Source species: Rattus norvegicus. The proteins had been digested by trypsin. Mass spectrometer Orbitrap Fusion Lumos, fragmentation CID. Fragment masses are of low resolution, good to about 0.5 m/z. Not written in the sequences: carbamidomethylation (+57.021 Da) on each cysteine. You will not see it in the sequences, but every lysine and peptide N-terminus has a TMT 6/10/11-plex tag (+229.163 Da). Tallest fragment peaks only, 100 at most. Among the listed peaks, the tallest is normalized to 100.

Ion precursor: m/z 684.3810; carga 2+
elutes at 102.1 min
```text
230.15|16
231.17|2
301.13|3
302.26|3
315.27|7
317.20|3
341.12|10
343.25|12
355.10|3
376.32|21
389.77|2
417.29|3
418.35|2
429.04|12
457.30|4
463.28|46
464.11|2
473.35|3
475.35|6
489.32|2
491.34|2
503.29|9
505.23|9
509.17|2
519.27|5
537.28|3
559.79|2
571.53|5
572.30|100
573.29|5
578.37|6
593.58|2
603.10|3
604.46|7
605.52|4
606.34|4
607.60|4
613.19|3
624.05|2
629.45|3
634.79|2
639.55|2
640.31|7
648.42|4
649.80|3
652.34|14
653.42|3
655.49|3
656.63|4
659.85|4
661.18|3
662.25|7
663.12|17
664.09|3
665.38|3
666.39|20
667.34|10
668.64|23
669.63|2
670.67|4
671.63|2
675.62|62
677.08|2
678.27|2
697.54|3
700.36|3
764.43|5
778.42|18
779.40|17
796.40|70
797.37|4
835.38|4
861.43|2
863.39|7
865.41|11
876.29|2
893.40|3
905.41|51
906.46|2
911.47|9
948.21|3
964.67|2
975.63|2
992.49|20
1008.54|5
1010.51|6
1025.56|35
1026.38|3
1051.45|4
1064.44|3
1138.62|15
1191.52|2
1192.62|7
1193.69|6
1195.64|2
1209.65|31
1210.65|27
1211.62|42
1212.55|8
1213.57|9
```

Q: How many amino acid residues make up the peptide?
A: 7 residues in total.

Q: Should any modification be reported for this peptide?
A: Nope.

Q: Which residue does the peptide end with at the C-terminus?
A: Lysine (K)

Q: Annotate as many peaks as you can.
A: 315.27 (a1), 343.25 (b1), 376.32 (y1), 457.30 (b2), 505.23 (y2), 572.30 (b3), 573.29 (b3 M+1), 675.62 (parent-H2O(2+)), 700.36 (b4), 778.42 (y4-H2O), 796.40 (y4), 797.37 (y4 M+1), 863.39 (b5), 893.40 (y5-H2O), 911.47 (y5), 992.49 (b6), 1008.54 (y6-NH3), 1025.56 (y6), 1026.38 (y6 M+1)

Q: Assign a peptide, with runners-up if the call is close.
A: INDQYEK (confidence 0.99)

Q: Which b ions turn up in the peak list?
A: b1, b2, b3, b4, b5 and b6.

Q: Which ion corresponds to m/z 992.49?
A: Assignment for m/z 992.49: b6, i.e. the first 6 residues (INDQYE), charge 1+.

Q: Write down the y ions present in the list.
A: y1, y2, y4, y5 and y6.